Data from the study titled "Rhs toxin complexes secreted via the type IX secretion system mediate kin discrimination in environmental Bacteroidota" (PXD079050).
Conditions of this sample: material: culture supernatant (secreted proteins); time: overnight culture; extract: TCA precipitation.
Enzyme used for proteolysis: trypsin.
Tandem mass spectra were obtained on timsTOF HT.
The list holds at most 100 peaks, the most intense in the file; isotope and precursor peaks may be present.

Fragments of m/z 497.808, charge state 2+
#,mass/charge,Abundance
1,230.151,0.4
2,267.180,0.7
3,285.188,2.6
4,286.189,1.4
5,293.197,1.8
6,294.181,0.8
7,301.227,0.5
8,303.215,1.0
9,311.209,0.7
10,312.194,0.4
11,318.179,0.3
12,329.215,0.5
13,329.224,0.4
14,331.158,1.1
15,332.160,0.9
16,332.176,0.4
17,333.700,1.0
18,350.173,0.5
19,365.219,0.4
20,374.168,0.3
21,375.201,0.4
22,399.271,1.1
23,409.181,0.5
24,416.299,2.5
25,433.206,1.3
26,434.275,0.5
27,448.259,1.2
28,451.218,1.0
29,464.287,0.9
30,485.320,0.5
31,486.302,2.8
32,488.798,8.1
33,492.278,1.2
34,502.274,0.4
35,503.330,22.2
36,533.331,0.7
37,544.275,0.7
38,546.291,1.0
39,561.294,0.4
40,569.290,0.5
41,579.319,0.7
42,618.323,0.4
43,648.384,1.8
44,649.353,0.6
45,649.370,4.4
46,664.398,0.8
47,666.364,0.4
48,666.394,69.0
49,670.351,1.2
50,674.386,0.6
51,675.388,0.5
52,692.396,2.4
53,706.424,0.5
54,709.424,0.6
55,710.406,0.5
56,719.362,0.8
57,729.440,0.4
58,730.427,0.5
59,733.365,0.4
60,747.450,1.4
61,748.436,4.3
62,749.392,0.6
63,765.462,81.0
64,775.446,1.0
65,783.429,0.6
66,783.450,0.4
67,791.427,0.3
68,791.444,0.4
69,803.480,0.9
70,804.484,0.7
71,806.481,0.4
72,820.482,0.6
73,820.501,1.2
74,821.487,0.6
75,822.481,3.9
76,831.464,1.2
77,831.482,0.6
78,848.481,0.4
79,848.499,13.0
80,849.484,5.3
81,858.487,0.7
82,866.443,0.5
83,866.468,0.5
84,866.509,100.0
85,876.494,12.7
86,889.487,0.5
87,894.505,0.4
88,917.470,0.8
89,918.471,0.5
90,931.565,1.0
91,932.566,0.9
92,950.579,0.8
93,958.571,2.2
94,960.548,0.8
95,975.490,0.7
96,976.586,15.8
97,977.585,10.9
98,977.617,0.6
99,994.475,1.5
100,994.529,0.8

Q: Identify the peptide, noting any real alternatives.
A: KTVYSIKR 0.99

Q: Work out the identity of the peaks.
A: 303.215 -> y2, 416.299 -> y3, 503.330 -> y4, 666.394 -> y5, 333.700 -> y5^2, 765.462 -> y6, 866.509 -> y7, 230.151 -> b2, 329.215 -> b3, 492.278 -> b4, 579.319 -> b5, 692.396 -> b6, 820.501 -> b7, 399.271 -> y3-17, 485.320 -> y4-18, 486.302 -> y4-17, 648.384 -> y5-18, 649.370 -> y5-17, 747.450 -> y6-18, 748.436 -> y6-17, 848.499 -> y7-18, 849.484 -> y7-17, 311.209 -> b3-18, 312.194 -> b3-17, 674.386 -> b6-18, 301.227 -> a3, 464.287 -> a4, 488.798 -> p-18^2, 332.160 -> internal VYS-18, 350.173 -> internal VYS, 451.218 -> internal TVYS, 675.388 -> b6-18 M+1

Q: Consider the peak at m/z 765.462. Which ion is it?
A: Peak m/z 765.462 -> y6: the last 6 residues (VYSIKR), charge 1+.

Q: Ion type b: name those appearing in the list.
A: b2, b3, b4, b5, b6 and b7.

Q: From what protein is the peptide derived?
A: Chaperone protein DnaK (dnaK, A0A3M7LBM4), residues 64 to 71.